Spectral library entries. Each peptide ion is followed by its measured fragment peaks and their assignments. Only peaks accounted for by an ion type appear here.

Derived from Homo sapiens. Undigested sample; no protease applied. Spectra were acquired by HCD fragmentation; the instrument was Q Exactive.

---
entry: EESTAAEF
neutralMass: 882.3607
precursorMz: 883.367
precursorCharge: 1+
mz_values: [102.055,231.098,242.113,244.129,259.092,260.124,272.124,277.118,295.129,331.161,346.124,366.166,373.171,389.166,429.161,447.172,490.214,500.198,518.208,571.234,589.246,700.278,718.287]
intensity_values: [22,13,41,22,71,29,43,46,14,33,31,12,34,19,68,12,19,100,40,57,46,20,16]
annotation: ["a1","a2","internal STA-H2O","internal TAA","b2","internal STA","internal AAE","y2-H2O","y2","internal STAA","b3","y3","internal TAAE","internal ESTA","b4-H2O","b4","a5","b5-H2O","b5","b6-H2O","b6","b7-H2O","b7"]
Est. probability: 99%

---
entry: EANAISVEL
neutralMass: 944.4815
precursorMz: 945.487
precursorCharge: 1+
mz_values: [186.087,187.108,229.118,243.133,257.124,261.144,298.140,299.171,315.130,316.150,358.172,368.156,369.140,370.209,386.166,429.233,471.255,481.240,482.223,499.250,568.271,569.253,586.281,667.341,668.324,685.352,814.397]
intensity_values: [11,3,4,10,13,5,5,11,35,7,14,41,7,6,100,6,20,9,8,25,14,7,9,10,5,5,4]
annotation: ["internal AN","internal SV","internal VE","y2-H2O","internal ANA","y2","internal SVE-H2O","internal NAI","b3","internal SVE","a4","b4-H2O","b4-NH3","internal ANAI","b4","y4-H2O","a5","b5-H2O","b5-NH3","b5","b6-H2O","b6-NH3","b6","b7-H2O","b7-NH3","b7","b8"]
Est. probability: 99%

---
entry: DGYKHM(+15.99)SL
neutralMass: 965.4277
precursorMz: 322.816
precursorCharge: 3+
mz_values: [110.071,132.102,136.076,145.061,173.056,201.123,219.134,365.653,365.696,374.659,394.209,397.697,409.168,426.207,500.228,567.324,583.262,631.322]
intensity_values: [48,24,100,17,8,14,10,31,8,7,15,10,7,17,8,8,13,7]
annotation: ["immonium H","y1","immonium Y","a2","b2","y2-H2O","y2","b6-H2O(2+)","y6-CH4SO(2+)","b6(2+)","y7-CH4SO(2+)","y6(2+)","b7-H2O(2+)","y7(2+)","internal KHM(+15.99)S","y5-CH4SO","b5-H2O","y5"]
Est. probability: 99%

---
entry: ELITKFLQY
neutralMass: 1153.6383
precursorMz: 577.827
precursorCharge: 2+
mz_values: [120.081,136.075,182.081,212.139,215.139,225.123,230.150,242.149,243.134,261.160,292.129,293.113,310.140,338.207,343.234,377.219,389.218,389.254,439.255,490.302,517.314,553.268,567.352,681.362,698.385,714.417,782.407,799.433,827.503,845.514,895.497,912.518]
intensity_values: [47,62,48,5,100,16,19,7,39,7,20,20,9,5,4,5,9,5,10,20,6,4,6,5,13,26,15,38,12,5,4,26]
annotation: ["immonium F","immonium Y","y1","internal TK-H2O","a2","b2-H2O","internal TK","internal LQ","b2","internal FL","y2-H2O","y2-NH3","y2","b3-H2O","internal ITK","internal TKF","internal FLQ","internal KFL","b4-H2O","internal ITKF","internal KFLQ","y4-NH3","b5-H2O","y5-NH3","y5","b6-H2O","y6-NH3","y6","b7-H2O","b7","y7-NH3","y7"]
Est. probability: 99%

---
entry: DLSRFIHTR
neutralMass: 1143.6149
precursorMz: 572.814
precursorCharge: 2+
mz_values: [120.081,175.119,201.123,229.118,276.166,413.226,435.236,450.246,472.252,485.759,506.295,506.789,515.300,526.310,563.811,564.302,673.377,732.404,869.465,899.484,970.514]
intensity_values: [9,46,23,5,6,7,5,6,4,5,5,6,100,5,23,67,15,8,8,14,8]
annotation: ["immonium F","y1","a2","b2","y2","y3","b7(2+)","y7-NH3(2+)","b4","b8(2+)","y8-H2O(2+)","y8-NH3(2+)","y8(2+)","y4","parent-H2O(2+)","parent-NH3(2+)","y5","b6","b7","y7-NH3","b8"]
Est. probability: 99%